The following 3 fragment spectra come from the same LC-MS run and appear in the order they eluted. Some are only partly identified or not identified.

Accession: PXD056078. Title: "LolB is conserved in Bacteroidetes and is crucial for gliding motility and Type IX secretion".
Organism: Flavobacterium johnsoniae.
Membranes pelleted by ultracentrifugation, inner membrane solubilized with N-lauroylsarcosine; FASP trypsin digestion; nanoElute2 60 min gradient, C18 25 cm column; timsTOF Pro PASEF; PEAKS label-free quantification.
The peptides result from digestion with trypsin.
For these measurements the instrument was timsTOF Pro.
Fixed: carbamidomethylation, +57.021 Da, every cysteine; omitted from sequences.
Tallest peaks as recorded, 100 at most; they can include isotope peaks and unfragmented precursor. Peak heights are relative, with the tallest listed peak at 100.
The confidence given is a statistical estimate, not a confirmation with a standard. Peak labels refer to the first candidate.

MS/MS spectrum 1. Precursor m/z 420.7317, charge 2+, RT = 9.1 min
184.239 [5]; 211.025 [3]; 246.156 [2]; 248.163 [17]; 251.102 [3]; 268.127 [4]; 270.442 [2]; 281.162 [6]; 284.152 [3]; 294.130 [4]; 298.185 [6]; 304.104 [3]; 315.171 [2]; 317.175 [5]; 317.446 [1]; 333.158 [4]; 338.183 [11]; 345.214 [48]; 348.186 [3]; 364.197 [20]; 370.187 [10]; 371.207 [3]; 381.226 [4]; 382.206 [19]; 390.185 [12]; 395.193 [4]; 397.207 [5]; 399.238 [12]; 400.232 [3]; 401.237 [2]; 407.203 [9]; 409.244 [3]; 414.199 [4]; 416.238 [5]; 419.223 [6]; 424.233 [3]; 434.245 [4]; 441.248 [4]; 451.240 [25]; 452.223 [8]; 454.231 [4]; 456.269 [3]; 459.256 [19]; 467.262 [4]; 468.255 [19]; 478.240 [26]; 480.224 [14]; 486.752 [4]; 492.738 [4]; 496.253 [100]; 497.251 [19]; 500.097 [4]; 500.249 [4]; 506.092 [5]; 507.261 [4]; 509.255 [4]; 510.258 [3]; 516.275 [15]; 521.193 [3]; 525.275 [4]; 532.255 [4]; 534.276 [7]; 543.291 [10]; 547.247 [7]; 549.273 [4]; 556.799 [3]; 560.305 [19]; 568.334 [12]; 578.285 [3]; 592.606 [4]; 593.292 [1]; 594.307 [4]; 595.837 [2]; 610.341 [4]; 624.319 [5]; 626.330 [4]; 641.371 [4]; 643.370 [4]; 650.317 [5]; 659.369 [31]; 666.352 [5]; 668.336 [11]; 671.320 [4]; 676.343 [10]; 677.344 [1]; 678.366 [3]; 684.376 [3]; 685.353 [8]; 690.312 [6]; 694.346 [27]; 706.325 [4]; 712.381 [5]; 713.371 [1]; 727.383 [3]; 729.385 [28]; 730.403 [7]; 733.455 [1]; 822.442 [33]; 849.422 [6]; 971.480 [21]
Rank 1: no peptide assigned

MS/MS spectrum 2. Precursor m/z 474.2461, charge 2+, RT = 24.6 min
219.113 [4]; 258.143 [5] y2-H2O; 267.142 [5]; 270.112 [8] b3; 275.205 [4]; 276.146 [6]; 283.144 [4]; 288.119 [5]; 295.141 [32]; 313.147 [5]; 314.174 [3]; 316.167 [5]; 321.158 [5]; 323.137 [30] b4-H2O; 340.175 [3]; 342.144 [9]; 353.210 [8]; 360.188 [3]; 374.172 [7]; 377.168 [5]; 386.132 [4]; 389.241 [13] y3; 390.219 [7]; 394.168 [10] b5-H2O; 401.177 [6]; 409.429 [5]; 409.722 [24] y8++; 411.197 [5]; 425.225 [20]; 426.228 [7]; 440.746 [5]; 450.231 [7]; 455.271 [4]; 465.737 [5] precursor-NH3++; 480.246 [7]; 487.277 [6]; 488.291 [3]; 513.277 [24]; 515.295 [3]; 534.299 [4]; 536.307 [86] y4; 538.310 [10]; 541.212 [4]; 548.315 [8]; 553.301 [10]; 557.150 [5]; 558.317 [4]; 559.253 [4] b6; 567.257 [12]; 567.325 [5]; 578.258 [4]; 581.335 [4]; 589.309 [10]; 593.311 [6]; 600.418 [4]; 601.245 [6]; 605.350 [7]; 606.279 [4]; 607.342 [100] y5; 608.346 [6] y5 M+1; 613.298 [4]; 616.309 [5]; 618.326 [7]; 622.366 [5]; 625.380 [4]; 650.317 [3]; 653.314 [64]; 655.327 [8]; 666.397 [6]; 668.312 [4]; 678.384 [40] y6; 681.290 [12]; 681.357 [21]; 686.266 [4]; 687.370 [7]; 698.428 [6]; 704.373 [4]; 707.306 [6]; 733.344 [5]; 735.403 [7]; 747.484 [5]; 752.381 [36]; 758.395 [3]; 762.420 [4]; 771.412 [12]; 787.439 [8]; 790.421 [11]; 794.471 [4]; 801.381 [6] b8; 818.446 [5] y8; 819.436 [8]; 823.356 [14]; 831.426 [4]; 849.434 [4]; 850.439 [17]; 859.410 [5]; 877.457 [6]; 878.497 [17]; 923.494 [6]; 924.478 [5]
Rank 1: EGT(-18.01)AAFLEK - 45% / E(-18.01)GTAAFLEK - 40%
These differ only in where the modification sits.
Protein: Enoyl-CoA hydratase/isomerase (Fjoh_0936, A5FLF7) | Location: 244-252 | Protein's organism: Flavobacterium johnsoniae

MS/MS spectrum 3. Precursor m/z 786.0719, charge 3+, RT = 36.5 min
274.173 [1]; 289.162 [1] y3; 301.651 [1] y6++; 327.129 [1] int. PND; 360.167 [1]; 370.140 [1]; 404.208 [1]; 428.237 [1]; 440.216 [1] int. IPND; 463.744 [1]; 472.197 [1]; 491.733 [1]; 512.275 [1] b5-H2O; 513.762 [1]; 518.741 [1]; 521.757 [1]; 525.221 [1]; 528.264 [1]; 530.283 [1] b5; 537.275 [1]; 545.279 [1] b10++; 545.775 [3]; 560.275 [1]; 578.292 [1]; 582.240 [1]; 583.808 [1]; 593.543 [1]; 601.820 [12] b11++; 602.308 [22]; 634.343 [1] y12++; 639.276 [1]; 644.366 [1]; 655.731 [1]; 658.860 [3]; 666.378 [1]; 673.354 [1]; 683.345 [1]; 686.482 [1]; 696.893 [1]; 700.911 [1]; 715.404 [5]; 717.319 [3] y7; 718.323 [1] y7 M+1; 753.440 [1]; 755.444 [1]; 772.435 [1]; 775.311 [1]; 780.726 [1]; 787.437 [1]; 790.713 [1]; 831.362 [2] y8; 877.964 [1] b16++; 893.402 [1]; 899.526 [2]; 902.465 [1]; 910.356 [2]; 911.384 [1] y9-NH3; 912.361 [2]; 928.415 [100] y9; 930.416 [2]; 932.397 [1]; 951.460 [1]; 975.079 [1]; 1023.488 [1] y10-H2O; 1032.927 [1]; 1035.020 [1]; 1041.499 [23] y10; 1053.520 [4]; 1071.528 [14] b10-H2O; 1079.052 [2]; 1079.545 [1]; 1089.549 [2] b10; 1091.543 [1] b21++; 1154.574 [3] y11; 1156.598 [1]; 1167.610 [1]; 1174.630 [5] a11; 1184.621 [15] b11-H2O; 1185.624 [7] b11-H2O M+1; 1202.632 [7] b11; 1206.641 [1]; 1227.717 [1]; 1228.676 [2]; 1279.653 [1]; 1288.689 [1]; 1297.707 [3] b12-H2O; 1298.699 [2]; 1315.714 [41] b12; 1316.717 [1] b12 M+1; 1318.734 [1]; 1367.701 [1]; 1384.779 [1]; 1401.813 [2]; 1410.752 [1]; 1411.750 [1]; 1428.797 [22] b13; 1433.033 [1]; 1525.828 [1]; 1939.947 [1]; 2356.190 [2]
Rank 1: SLSELKNESTIIIPNDPTN(+0.98)GGR - 80%